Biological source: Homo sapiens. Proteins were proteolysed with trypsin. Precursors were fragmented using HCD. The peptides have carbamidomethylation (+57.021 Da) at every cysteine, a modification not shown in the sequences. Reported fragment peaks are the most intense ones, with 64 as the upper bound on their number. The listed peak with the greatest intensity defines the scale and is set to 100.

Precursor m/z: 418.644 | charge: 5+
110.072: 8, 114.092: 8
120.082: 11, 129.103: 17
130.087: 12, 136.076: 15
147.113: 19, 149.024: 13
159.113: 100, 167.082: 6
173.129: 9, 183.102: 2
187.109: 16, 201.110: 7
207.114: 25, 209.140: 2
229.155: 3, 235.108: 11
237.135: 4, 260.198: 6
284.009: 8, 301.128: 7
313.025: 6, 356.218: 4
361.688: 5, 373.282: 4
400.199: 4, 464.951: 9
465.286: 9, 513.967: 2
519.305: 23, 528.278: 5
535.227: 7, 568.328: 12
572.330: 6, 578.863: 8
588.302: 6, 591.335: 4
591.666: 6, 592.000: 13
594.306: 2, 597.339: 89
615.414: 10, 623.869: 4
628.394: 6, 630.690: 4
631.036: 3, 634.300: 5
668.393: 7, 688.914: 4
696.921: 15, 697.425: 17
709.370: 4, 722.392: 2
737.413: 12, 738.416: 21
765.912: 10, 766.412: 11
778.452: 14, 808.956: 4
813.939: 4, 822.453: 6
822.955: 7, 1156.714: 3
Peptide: ISVSFYHVKNNGKIELIK
Conf.: 0.99
PTMs: none
Calculated mass: 2088.1732 Da
Matched intensity: 46%
Backbone bonds with an ion: 10 of 17
Precursor neutral mass: 2088.184 Da
Peak annotations: 110.072 -> immonium H | 120.082 -> immonium F | 129.103 -> y1-H2O | 130.087 -> y1-NH3 | 136.076 -> immonium Y | 147.113 -> y1 | 173.129 -> a2 | 260.198 -> y2 | 356.218 -> IEL internal | 373.282 -> y3 | 400.199 -> YHV internal | 464.951 -> y12+++ | 465.286 -> y12+++ M+1 | 519.305 -> y13+++ | 568.328 -> y14+++ | 578.863 -> y10++ | 597.339 -> y15+++ | 615.414 -> y5 | 628.394 -> y11++ | 696.921 -> y12++ | 697.425 -> y12++ M+1 | 778.452 -> y13++ | 1156.714 -> y10